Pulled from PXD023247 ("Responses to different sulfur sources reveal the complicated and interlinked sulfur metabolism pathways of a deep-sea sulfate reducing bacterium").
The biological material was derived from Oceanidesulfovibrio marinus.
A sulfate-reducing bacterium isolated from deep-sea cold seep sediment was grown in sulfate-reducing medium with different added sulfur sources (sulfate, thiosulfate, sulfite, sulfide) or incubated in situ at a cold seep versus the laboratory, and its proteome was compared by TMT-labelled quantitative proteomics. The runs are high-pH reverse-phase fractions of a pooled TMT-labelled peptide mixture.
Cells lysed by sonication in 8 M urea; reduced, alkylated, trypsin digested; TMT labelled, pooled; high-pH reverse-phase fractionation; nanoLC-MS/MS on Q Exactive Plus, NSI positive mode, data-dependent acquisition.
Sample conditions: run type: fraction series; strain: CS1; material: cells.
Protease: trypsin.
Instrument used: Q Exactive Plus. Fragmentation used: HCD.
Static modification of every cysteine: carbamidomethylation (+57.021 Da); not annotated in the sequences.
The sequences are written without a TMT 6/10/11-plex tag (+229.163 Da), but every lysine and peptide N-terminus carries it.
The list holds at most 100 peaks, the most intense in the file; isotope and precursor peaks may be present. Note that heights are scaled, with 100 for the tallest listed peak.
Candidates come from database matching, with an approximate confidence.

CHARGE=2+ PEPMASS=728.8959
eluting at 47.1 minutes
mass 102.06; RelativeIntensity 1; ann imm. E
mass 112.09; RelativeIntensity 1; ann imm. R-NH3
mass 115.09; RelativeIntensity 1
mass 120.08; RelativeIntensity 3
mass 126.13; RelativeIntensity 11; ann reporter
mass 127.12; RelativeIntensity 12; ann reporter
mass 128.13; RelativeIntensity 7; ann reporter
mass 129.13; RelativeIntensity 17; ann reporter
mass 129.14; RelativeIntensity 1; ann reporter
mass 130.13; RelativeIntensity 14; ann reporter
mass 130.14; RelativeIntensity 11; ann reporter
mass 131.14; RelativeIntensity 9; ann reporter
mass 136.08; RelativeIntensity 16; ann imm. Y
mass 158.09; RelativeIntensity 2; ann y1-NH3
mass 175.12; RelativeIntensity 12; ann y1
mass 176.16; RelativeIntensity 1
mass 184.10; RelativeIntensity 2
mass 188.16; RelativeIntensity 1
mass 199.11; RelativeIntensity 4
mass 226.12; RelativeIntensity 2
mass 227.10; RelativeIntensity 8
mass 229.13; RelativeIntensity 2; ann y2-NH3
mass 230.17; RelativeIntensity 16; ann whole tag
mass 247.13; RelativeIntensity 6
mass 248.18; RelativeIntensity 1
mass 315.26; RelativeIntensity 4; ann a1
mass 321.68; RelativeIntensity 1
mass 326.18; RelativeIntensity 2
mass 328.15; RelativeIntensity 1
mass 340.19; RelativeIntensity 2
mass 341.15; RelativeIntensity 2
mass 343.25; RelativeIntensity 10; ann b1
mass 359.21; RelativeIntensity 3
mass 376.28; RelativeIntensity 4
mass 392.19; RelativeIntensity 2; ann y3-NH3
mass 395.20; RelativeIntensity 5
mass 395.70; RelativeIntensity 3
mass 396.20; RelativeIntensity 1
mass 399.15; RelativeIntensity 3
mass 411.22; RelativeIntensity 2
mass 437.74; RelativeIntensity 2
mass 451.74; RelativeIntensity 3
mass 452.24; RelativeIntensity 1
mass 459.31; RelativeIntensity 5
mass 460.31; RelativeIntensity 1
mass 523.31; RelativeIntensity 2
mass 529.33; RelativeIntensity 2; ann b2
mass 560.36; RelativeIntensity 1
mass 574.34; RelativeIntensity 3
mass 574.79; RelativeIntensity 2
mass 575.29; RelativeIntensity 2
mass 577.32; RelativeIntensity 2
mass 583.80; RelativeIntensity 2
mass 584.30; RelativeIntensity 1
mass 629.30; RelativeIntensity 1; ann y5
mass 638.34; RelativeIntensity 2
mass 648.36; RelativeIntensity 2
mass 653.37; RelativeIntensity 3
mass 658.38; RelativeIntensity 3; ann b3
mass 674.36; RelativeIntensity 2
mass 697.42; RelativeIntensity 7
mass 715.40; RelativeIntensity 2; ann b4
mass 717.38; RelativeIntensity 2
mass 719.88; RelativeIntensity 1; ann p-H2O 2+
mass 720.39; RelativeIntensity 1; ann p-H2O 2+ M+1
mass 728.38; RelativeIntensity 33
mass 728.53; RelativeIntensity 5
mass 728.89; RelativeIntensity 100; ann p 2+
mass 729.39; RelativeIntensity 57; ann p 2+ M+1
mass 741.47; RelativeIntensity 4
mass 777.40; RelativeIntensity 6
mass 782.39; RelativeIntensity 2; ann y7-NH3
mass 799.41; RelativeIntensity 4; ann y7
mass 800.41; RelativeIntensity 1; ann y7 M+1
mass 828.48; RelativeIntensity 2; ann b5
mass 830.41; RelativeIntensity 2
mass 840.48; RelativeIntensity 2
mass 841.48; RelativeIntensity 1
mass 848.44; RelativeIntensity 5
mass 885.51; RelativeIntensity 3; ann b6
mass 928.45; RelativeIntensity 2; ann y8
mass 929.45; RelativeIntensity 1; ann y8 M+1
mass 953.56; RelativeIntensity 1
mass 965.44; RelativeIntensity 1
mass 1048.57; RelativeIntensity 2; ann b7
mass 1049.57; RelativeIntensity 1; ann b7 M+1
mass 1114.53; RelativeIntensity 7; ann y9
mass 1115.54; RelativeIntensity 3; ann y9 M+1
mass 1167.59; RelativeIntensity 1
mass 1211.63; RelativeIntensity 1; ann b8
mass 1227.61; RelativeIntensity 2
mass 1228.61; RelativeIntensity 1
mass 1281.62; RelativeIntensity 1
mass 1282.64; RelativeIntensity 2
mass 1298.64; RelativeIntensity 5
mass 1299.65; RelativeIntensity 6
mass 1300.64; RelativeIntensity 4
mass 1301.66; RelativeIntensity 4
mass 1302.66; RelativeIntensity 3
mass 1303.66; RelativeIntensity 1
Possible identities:
#1 LWEGLGYYAR: 0.99
Modifications: only the fixed ones; Elemental formula: C67[13C]4H102N15[15N]O17; Monoisotopic mass: 1455.7713 Da; Mass error: +4.1 ppm; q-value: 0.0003; Protein match: Adenine DNA glycosylase (mutY, A0ABX6NHL4); Location: 76-85; Protein's organism: Oceanidesulfovibrio marinus; Residues the ladder does not order: none